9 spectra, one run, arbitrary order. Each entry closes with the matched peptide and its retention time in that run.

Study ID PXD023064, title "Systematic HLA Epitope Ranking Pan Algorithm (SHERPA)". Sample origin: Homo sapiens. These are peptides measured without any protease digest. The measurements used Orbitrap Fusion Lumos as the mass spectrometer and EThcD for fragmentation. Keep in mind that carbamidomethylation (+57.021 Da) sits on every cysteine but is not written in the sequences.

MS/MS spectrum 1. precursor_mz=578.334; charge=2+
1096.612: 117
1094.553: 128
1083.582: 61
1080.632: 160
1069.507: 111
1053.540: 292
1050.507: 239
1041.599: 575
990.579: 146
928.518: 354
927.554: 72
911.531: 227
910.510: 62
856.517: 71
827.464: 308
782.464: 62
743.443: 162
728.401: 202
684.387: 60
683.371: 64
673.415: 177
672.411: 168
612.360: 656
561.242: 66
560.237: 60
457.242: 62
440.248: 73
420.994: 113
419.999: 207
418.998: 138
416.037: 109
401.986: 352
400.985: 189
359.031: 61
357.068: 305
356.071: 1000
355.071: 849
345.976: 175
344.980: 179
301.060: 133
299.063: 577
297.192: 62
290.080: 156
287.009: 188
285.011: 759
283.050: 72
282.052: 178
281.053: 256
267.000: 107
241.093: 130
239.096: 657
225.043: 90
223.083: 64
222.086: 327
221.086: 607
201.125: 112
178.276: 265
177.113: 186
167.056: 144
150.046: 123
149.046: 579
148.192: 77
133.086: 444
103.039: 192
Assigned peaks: y8 at 856.517 | y9 +A at 927.554 | z6 at 672.411 | z7 +A at 743.443 | z9 +AP at 911.531 | c7 at 728.401 | c8 +V at 827.464 | c9 +T at 928.518 | c10 +L at 1041.599 | y9-NH3 at 910.510 | z6+H at 673.415 | c6-H at 612.360 | a2 at 201.125
Interpretation: EVAPAKDVTLL, probability 99%
Elution time: 54.3 minutes

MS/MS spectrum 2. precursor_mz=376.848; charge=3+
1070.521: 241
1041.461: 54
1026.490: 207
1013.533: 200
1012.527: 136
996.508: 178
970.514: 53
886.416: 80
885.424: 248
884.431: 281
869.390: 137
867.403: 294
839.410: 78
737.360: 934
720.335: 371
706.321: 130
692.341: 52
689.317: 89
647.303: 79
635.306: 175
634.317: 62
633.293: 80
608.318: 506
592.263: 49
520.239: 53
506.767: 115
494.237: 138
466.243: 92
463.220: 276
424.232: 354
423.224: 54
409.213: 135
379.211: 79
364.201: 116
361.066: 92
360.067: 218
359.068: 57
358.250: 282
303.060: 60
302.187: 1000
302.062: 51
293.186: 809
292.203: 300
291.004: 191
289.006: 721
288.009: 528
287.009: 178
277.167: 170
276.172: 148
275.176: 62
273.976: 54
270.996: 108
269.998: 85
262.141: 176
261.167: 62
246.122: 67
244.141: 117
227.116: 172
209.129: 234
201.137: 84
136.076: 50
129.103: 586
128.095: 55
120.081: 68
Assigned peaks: y2 +KD at 262.141 | y3 +F at 409.213 | y5 +PE at 635.306 | z2 +KD at 246.122 | z6 at 706.321 | z7 +Y at 869.390 | b2 +SR at 244.141 | b4 +YS at 494.237 | b6 +PE at 720.335 | b7 +F at 867.403 | c2 +SR at 261.167 | c3 +Y at 424.232 | c5 +SP at 608.318 | c6 +E at 737.360 | c7 +F at 884.431 | c8 +K at 1012.527 | c8^2+ at 506.767 | y4-H2O at 520.239 | z8+H at 1026.490 | b2-NH3 at 227.116 | c3-H at 423.224 | a3 at 379.211 | a4 at 466.243 | a6 at 692.341 | a7 at 839.410 | immonium F at 120.081 | immonium Y at 136.076
Interpretation: SRYSPEFKD, probability 99%
Elution time: 22.9 minutes

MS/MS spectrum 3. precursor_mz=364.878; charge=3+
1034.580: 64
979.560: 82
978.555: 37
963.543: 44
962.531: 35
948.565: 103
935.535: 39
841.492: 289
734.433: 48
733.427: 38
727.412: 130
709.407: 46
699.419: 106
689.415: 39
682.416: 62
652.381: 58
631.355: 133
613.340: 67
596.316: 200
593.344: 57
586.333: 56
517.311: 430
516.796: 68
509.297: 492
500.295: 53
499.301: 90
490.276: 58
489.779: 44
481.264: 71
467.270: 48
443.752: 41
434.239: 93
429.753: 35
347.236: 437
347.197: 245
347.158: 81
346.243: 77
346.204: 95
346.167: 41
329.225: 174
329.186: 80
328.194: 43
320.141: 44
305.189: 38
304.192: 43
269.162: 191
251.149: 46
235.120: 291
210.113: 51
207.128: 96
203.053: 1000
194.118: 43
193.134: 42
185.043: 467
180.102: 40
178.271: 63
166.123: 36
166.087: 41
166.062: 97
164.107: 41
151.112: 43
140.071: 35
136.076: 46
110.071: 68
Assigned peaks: y2 +HL at 269.162 | y5 +NIP at 593.344 | z6 at 733.427 | b6 at 727.412 | b8^2+ +PH at 481.264 | c4 at 517.311 | c5 +N at 631.355 | c7 +IP at 841.492 | c8 +H at 978.555 | c8^2+ at 489.779 | y2-H2O at 251.149 | z6+H at 734.433 | z8+H at 948.565 | b5-H2O at 596.316 | b6-H2O at 709.407 | a6 at 699.419 | immonium H at 110.071
Interpretation: ETIRNIPHL, probability 99%
Elution time: 42.4 minutes

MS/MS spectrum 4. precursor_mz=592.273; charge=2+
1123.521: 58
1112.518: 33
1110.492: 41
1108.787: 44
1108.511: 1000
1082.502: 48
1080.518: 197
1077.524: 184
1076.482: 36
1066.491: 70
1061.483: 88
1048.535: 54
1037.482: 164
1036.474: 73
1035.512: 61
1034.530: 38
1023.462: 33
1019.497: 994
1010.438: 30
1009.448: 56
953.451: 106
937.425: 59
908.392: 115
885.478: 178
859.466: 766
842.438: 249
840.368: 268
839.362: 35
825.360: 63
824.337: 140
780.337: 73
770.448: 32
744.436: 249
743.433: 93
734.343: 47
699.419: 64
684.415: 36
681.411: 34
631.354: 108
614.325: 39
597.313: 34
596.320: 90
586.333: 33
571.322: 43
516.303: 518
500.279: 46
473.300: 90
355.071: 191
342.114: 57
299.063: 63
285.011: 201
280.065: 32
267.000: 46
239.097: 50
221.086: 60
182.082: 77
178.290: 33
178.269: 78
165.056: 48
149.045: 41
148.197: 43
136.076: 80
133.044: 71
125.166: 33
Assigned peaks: y1 +Y at 182.082 | y2 +C at 342.114 | y6 at 840.368 | y7 +I at 953.451 | z7 at 937.425 | b4 at 500.279 | b5 +N at 614.325 | b7 +ID at 842.438 | c5 at 631.354 | c6 +I at 744.436 | c7 +D at 859.466 | c8 +C at 1019.497 | y8-NH3 at 1037.482 | z6+H at 825.360 | b5-H2O at 596.320 | c4-H at 516.303 | c6-H at 743.433 | a5 at 586.333 | immonium C(cam) at 133.044 | immonium Y at 136.076
Interpretation: ETIRNIDCY, probability 99%
Elution time: 38.0 minutes

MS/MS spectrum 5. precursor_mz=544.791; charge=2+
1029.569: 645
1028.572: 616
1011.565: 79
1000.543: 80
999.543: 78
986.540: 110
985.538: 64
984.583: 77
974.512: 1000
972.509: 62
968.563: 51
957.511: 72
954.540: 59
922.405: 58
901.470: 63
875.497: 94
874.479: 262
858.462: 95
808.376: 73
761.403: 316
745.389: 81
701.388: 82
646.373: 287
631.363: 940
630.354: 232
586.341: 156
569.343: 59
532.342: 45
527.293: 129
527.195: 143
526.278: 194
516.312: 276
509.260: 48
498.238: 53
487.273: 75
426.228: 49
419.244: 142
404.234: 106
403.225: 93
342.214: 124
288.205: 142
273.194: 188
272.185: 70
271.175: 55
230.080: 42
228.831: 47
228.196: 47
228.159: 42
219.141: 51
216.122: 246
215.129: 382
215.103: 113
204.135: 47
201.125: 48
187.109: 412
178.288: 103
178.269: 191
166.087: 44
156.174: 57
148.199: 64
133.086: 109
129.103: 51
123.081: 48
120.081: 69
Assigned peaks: y2 +RL at 288.205 | y3 +M at 419.244 | y5 +NI at 646.373 | y6 +D at 761.403 | y7 +I at 874.479 | y8^2+ +V at 487.273 | z2 +RL at 272.185 | z3 +M at 403.225 | z4 +I at 516.312 | z5 +N at 630.354 | z6 +D at 745.389 | z7 +I at 858.462 | b2 +DV at 215.103 | c8 at 974.512 | y2-NH3 at 271.175 | z2+H at 273.194 | z3+H at 404.234 | z5+H at 631.363 | a2 at 187.109
Interpretation: DVIDNIMRL, probability 99%
Elution time: 95.0 minutes

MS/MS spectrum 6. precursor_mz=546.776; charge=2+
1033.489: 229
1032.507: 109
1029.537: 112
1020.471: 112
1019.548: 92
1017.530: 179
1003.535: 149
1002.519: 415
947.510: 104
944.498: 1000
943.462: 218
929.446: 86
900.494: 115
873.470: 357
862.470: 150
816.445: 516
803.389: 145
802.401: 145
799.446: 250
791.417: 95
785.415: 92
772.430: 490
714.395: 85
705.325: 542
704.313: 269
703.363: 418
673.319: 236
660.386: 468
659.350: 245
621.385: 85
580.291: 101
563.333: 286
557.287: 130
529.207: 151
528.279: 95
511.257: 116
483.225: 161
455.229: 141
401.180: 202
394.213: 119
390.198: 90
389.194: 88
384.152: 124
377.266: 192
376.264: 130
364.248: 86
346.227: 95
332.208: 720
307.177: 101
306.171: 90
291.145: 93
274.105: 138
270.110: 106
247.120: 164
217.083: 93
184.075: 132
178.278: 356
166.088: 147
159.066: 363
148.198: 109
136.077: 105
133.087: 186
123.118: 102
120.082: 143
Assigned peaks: y1 +F at 166.088 | y5 at 563.333 | y6 +P at 660.386 | y7 +M at 791.417 | y8 +A at 862.470 | z9 at 947.510 | c6 at 703.363 | c7 +L at 816.445 | c8 +G at 873.470 | c9 +A at 944.498 | b9-H2O^2+ at 455.229 | c2-H at 247.120 | immonium F at 120.082
Interpretation: ETAMPRLGAF, probability 90%
Elution time: 63.4 minutes

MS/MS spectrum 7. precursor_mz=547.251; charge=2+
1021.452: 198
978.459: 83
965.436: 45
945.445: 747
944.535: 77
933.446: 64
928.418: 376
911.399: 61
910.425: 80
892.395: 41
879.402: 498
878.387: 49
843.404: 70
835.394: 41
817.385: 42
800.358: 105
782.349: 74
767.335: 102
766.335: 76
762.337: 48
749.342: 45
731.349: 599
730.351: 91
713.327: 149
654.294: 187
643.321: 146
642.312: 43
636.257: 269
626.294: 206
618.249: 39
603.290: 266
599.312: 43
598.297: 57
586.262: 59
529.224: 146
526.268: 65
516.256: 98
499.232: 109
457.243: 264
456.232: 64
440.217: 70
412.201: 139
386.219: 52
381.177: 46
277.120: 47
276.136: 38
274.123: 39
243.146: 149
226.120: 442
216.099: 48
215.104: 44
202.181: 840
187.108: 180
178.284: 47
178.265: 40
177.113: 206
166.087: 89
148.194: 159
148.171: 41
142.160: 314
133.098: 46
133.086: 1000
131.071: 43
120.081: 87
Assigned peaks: y1 +F at 166.087 | y3 +SQ at 381.177 | y5 +WS at 654.294 | y6 +Q at 782.349 | y7 +P at 879.402 | z6 at 766.335 | b2 +DV at 215.104 | b4 +PQ at 440.217 | b5 +W at 626.294 | b6 +S at 713.327 | b7 +S at 800.358 | b8 +Q at 928.418 | c4 at 457.243 | c5 +W at 643.321 | c6 +S at 730.351 | c7 +S at 817.385 | c8 +Q at 945.445 | y2-H2O at 276.136 | y2-NH3 at 277.120 | z6+H at 767.335 | b8-NH3 at 911.399 | c4-H at 456.232 | c5-H at 642.312 | a2 at 187.108 | a5 at 598.297 | internal PQW at 412.201 | internal PQWS at 499.232 | internal PQWSS at 586.262 | immonium F at 120.081
Interpretation: DVPQWSSQF, probability 99%
Elution time: 73.8 minutes

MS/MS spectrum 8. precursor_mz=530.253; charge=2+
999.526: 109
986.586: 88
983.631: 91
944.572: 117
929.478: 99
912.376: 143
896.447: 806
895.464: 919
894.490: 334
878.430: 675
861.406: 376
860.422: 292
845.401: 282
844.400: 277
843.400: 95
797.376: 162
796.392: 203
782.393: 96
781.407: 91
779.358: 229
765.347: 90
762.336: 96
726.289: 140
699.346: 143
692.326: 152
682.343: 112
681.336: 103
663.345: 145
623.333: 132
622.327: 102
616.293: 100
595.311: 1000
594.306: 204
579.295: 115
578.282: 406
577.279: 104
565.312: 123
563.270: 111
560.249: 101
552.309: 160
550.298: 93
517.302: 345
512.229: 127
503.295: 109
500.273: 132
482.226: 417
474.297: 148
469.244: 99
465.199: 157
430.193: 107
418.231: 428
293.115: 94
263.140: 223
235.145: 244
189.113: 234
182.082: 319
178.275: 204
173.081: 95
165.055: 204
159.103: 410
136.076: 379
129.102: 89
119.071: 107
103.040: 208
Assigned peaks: y1 +Y at 182.082 | y4 +NSV at 482.226 | y5 +I at 595.311 | y7 +SD at 797.376 | y8 +V at 896.447 | z5 at 579.295 | b2 +YV at 263.140 | b4 +SD at 465.199 | b5 +I at 578.282 | b6 +N at 692.326 | b7 +S at 779.358 | b8 +V at 878.430 | c7 at 796.392 | c8 +V at 895.464 | b7-NH3 at 762.336 | b8-H2O at 860.422 | b8-NH3 at 861.406 | c5-H at 594.306 | a2 at 235.145 | internal SDIN at 430.193 | immonium Y at 136.076
Interpretation: YVSDINSVY, probability 99%
Elution time: 52.3 minutes

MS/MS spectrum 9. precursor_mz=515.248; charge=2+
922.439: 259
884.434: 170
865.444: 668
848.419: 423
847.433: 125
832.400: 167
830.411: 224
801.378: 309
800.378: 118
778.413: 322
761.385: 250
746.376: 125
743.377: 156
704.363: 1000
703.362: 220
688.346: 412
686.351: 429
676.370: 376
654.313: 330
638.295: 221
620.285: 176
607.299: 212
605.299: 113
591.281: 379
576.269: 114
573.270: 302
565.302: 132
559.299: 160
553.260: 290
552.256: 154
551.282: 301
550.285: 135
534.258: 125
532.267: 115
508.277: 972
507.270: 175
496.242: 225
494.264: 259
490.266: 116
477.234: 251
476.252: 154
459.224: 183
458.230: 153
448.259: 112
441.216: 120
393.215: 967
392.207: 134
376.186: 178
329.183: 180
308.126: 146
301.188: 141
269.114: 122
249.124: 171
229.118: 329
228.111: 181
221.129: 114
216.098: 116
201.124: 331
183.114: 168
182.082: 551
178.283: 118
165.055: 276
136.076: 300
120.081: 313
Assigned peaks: y1 +Y at 182.082 | y2 +S at 269.114 | y5 +GIG at 496.242 | y6 +G at 553.260 | y7 +T at 654.313 | y8 +F at 801.378 | z7 at 638.295 | z9 +VF at 884.434 | b2 +EV at 229.118 | b3 +F at 376.186 | b4 +T at 477.234 | b5 +G at 534.258 | b6 +G at 591.281 | b7 +I at 704.363 | b8 +G at 761.385 | b9 +S at 848.419 | c3 +EVF at 393.215 | c4 +T at 494.264 | c5 +G at 551.282 | c8 +GIG at 778.413 | c9 +S at 865.444 | y3-H2O at 308.126 | b4-H2O at 459.224 | b6-H2O at 573.270 | b7-H2O at 686.351 | b8-H2O at 743.377 | b9-H2O at 830.411 | c3-H at 392.207 | c6-H at 607.299 | a2 at 201.124 | a7 at 676.370 | internal TGG at 216.098 | internal FT-CO at 221.129 | internal FT at 249.124 | internal TGGI at 329.183 | immonium F at 120.081 | immonium Y at 136.076
Interpretation: EVFTGGIGSY, probability 99%
Elution time: 63.9 minutes